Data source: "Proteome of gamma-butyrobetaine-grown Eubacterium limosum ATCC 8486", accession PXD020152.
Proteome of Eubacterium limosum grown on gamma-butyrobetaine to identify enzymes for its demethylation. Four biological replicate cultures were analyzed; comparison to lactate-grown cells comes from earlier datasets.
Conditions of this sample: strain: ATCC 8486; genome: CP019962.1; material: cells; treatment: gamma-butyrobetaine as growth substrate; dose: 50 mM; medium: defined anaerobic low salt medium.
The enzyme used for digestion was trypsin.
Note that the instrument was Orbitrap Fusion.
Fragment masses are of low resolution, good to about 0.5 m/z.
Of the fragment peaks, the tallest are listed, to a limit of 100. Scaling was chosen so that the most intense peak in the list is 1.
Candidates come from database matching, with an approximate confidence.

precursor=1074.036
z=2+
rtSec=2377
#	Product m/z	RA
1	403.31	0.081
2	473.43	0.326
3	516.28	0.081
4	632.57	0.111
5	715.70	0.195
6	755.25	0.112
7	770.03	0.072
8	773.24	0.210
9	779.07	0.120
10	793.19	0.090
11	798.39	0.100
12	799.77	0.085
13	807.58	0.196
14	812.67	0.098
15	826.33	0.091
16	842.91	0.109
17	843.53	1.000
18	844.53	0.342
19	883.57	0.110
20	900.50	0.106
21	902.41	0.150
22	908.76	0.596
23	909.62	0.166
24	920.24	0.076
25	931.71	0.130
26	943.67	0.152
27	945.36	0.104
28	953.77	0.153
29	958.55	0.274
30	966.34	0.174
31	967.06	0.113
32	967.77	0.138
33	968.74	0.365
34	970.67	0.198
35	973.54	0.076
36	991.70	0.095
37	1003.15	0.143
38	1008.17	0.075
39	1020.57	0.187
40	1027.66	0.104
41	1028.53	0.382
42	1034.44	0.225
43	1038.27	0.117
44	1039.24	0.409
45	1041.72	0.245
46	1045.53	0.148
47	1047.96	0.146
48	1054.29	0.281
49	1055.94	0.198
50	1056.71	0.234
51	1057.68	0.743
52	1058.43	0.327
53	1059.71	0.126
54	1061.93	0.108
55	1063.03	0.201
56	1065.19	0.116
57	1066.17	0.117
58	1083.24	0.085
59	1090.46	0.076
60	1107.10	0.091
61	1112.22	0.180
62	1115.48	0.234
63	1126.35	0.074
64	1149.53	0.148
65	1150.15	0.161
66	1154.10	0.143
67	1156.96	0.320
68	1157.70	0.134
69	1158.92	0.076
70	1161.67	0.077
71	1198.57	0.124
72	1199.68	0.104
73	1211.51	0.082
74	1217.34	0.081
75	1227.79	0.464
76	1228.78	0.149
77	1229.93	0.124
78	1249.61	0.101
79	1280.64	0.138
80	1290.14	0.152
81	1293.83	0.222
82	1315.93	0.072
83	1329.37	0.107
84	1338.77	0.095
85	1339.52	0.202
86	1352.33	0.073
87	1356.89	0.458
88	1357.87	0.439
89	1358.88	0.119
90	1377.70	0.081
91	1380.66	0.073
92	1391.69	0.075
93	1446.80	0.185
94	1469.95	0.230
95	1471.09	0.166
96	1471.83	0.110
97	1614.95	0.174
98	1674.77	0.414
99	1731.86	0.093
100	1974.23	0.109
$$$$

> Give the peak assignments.
y7: 843.53
y9: 1057.68
y17++: 908.76
y11: 1227.79
y12: 1356.89
y12 iso1: 1357.87
b16: 1674.77
y7 iso1: 844.53
y4: 473.43
y10: 1156.96
y8: 958.55
y13: 1469.95
y15++: 807.58
y6: 715.70
y18++: 966.34
y13 iso1: 1471.09
b9-H2O: 902.41
y11 iso1: 1228.78
y14++: 779.07
parent-H2O++: 1065.19
y12-H2O: 1338.77
b17: 1731.86
b5-H2O: 516.28
a12: 1161.67
b9: 920.24
b11: 1090.46
b10-H2O: 973.54
y14-H2O++: 770.03

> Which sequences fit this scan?
* SEDMAGSIEAVVDKLEGQLR, 0.99

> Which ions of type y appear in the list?
y4, y6, y7, y8, y9, y10, y11, y12, y13, y14, y15, y17 and y18.